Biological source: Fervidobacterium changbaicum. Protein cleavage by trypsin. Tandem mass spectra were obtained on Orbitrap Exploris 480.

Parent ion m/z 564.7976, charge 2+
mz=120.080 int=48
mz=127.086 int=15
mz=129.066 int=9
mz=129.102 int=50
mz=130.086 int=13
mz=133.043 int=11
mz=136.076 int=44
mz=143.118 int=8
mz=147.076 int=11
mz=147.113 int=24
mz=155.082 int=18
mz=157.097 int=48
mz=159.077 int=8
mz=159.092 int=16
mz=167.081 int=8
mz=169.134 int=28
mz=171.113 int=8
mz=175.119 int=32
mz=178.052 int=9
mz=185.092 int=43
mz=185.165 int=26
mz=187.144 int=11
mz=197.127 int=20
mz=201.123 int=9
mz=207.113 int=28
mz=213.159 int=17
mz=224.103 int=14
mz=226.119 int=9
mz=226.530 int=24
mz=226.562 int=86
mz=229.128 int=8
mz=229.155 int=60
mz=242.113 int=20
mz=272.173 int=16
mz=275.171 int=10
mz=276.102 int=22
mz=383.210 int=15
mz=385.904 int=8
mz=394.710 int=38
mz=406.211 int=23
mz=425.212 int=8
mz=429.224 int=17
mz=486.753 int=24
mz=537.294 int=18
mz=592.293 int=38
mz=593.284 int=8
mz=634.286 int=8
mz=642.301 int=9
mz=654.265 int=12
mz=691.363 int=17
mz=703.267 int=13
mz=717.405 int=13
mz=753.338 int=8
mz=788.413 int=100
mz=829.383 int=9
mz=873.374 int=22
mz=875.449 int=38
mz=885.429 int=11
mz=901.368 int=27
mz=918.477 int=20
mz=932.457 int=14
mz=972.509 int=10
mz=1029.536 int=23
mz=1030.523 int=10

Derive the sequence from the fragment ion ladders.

A neutral mass of 1127.581 Da follows from the precursor at m/z 564.7976 with charge 2+.

y series, read from the C-terminus, starting from water plus a proton (19.018):
y1 147.113: +128.095 = K
y2 275.171: +128.058 = Q
y3 406.211: +131.040 = M
y4 592.293: +186.082 = W
y5 691.363: +99.070 = V
y6 788.413: +97.050 = P
y7 875.449: +87.036 = S
y8 972.509: +97.060 = P
y9 1029.536: +57.027 = G
Step from the last y ion to MH+: 99.05 = V

b ladder as read from the N-terminus, with a proton (1.007) as the base:
b? 157.097: +156.090 = a gap (could be R, or G + V, in either order)
b? 537.294: +380.197 = a gap that this step does not resolve

Sequence matched: VGPSPVWMQK (theoretical mass 1127.580 Da).

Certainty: 0.99
Peak labels: a2 = 129.102; y1-NH3 = 130.086; y1 = 147.113; b2 = 157.097; imm. W = 159.092; int(GPS-H2O) = 224.103; int(GPS) = 242.113; y2 = 275.171; int(PVW) = 383.210; y6^2 = 394.710; y3 = 406.211; y7-H2O^2 = 429.224; y8^2 = 486.753; b6 = 537.294; y4 = 592.293; y5 = 691.363; y6 = 788.413; y7 = 875.449; y8 = 972.509; y9 = 1029.536